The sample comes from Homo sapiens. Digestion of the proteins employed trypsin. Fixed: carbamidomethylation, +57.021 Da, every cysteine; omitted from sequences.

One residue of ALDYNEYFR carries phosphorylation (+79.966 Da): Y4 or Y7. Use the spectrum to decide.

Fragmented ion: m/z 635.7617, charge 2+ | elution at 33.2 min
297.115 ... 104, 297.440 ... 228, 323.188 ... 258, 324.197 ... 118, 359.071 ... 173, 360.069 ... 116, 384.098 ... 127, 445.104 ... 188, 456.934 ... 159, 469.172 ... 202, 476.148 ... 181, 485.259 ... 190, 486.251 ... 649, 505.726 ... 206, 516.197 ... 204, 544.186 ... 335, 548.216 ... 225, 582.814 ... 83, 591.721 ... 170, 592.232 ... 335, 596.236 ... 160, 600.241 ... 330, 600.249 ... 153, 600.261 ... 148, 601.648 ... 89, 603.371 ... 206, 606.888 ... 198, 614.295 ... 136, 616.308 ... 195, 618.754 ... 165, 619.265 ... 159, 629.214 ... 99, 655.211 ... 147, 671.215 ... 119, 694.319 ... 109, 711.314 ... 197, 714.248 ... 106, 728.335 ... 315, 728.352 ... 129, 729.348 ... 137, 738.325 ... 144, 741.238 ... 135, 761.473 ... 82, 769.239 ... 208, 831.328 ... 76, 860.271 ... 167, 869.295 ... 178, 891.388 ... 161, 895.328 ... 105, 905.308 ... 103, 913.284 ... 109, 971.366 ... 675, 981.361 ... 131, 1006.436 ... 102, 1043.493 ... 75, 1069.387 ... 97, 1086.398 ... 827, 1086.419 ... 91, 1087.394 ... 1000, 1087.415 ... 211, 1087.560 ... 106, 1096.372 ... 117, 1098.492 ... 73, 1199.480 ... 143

Y4 bears the modification, and the peptide is ALDY(+79.97)NEYFR. The ions y3 at 485.259, y4 at 614.295 and y5 at 728.335 fit Y4 and not Y7.

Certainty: 99%
What each peak is: 485.26 y3, 591.72 y8-NH3^2, 600.24 y8^2, 614.30 y4, 711.31 y5-NH3, 728.34 y5, 769.24 b6-NH3, 971.37 y6, 1069.39 y7-NH3, 1086.40 y7, 1087.39 y7 M+1, 1199.48 y8